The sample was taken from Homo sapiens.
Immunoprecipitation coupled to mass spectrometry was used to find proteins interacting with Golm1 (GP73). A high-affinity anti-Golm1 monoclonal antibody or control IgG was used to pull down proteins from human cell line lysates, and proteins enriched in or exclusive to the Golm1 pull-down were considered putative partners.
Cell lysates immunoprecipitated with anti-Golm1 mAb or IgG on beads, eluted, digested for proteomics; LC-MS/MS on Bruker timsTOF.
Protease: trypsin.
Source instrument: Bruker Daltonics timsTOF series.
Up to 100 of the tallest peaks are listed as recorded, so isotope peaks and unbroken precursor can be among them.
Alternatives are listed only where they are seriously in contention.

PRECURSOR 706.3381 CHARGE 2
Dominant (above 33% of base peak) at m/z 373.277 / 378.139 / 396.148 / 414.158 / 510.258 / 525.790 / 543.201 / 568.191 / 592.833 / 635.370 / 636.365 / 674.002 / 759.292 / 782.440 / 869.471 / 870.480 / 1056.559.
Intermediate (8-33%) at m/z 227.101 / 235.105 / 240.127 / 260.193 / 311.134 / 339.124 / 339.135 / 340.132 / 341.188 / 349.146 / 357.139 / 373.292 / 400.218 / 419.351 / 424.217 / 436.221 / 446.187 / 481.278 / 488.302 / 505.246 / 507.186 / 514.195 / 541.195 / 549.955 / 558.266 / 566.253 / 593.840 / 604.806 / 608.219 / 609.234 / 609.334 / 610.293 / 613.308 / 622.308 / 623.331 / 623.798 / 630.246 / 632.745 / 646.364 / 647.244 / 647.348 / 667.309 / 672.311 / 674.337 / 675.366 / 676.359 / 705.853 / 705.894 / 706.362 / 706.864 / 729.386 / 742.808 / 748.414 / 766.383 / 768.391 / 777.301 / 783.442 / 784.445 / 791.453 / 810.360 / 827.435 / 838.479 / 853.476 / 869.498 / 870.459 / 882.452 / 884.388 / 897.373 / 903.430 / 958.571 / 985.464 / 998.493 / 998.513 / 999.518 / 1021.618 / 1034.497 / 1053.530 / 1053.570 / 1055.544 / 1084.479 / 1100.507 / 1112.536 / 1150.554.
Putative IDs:
1) (pyro)-QGTSGESFFDLLK	confident, 99%
Mods: cyclisation to pyroglutamate on the N-terminus | Elemental formula: C64H94N14O22 | Calculated mass: 1410.6667 Da | Explained intensity: 29% | Bonds covered: 9 of 12 | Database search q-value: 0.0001 | Protein match: Signal-induced proliferation-associated 1-like protein 1 (SIPA1L1, O43166) | Taxon: Homo sapiens | Measured neutral mass: 1410.662 Da
Annotation: 260.19 = y2, 339.12 = b4-H2O, 357.14 = b4, 373.28 = y3, 396.15 = b5-H2O, 414.16 = b5, 488.30 = y4, 543.20 = b6, 613.31 = y11-H2O++, 622.31 = y11++, 635.37 = y5, 759.29 = b8-H2O, 777.30 = b8, 782.44 = y6, 783.44 = y6 M+1, 869.47 = y7, 870.48 = y7 M+1, 998.51 = y8, 999.52 = y8 M+1, 1055.54 = y9